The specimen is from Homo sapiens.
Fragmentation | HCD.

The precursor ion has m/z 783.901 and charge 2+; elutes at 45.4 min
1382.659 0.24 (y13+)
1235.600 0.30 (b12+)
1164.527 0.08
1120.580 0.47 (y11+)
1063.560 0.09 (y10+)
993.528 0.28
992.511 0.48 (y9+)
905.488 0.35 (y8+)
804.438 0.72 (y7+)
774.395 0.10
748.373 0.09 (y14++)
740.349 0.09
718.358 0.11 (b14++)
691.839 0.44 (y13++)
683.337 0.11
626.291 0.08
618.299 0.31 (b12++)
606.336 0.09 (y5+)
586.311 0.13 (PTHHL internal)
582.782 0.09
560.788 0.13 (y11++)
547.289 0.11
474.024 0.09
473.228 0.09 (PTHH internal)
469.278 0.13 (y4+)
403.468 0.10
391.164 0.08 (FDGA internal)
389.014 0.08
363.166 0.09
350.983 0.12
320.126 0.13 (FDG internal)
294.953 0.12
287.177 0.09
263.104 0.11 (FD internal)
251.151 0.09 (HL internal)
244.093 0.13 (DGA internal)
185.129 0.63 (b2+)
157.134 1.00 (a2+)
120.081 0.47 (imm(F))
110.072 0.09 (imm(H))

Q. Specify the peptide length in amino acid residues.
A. 15 residues in total.

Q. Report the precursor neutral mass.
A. 1565.787 Da, where the mass equals 2 times (m/z − 1.00728).

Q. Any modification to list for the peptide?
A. No, none to report.

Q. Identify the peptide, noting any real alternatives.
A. AIFDGASTPTHHLSL
Certainty: high
Next best: -